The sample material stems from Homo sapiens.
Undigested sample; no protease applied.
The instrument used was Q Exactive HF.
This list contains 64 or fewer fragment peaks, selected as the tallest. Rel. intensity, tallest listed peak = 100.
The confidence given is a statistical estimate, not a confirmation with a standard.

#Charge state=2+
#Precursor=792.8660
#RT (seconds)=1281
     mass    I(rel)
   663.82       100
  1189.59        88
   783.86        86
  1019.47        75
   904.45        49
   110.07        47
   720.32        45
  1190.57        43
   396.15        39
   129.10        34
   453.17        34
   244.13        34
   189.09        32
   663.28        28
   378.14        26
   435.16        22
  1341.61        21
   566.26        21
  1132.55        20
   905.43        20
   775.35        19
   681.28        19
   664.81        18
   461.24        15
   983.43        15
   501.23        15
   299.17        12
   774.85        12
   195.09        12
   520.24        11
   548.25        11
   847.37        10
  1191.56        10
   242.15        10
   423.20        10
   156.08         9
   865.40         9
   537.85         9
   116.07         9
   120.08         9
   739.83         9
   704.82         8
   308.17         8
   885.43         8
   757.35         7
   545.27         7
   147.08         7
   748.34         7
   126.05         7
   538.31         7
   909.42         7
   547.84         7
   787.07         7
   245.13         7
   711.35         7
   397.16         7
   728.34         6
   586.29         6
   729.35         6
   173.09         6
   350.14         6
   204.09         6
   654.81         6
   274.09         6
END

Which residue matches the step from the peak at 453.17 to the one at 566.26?
It works out to 113.09, which fits leucine or isoleucine (L/I) (residue mass 113.08).

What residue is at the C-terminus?
The residue is alanine (A).

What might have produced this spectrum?
EEHGIDLAGSDRGASA
Probability correct: 0.99
Competing matches: nothing close

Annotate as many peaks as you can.
mz,ion
663.82,y14^2
1189.59,y13
783.86,prec-H2O^2
1019.47,y11
904.45,y10
110.07,imm H
720.32,y8
396.15,b3
453.17,b4
378.14,b3-H2O
435.16,b4-H2O
566.26,b5
1132.55,y12
681.28,b6
461.24,y5
501.23,y11-H2O^2
195.09,HG internal
548.25,b5-H2O
847.37,b8-H2O
242.15,LAG internal
423.20,HGID internal
865.40,b8
739.83,b15-NH3^2
704.82,b14^2
308.17,HGI internal
748.34,b15^2
397.16,b3 iso1
728.34,y15^2
586.29,y13-H2O^2
654.81,y14-H2O^2

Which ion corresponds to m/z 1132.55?
The ion y12 gives the peak at m/z 1132.55; it corresponds to the last 12 residues (IDLAGSDRGASA), charge 1+.

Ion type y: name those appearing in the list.
y5, y8, y10, y11, y12, y13, y14 and y15.

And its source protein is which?
Tubulin beta-1 chain (TUBB1, Q9H4B7), residues 26 to 41.